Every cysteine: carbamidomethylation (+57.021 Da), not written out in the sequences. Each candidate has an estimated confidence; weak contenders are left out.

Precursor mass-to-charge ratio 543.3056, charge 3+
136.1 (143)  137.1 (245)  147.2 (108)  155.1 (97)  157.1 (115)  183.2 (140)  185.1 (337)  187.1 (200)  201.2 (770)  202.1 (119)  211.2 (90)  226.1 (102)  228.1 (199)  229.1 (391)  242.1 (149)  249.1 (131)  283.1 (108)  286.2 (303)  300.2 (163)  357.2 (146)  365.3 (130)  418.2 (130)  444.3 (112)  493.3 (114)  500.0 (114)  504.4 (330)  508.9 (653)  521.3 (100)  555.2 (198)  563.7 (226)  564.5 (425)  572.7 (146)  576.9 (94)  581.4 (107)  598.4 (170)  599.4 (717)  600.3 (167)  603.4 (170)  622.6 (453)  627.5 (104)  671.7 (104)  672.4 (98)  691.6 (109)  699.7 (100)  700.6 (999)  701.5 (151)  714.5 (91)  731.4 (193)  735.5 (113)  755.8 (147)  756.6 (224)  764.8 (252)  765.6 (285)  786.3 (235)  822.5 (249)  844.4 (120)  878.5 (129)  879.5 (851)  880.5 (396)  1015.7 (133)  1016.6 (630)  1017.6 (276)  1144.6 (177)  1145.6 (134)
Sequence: VEGVVQHGSK[Label:13C(6)15N(2)]PGLFR[Label:13C(6)15N(4)]
Est. probability: 0.99
Calculated monoisotopic mass: 1626.8961 Da; Mass error: -0.7 ppm; Share of listed intensity explained: 56%; Taxon: Homo sapiens; Observed mass: 1626.895 Da; Stretches of unproven order: P11-F14
Fragment ions:
y13^2+ 700.6
y8 879.5
a2 201.2
y5 599.4
y9^2+ 508.9
y9 1016.6
y11^2+ 622.6
y8 iso1 880.5
b2 229.1
y1 185.1
b3 286.2
y9 iso1 1017.6
y14^2+ 764.8
y7 822.5
y10 1144.6
y5 iso1 600.3
y5^2+ 300.2
y10^2+ 572.7
a4 357.2
y10 iso1 1145.6
y6 735.5
b2-18 211.2

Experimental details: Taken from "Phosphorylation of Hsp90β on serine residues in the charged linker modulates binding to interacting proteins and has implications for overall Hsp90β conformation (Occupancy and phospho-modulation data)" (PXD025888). organism=Homo sapiens. Measurements were performed with Orbitrap Fusion as the instrument. Fragments were measured at unit resolution, so match them within 0.5 m/z.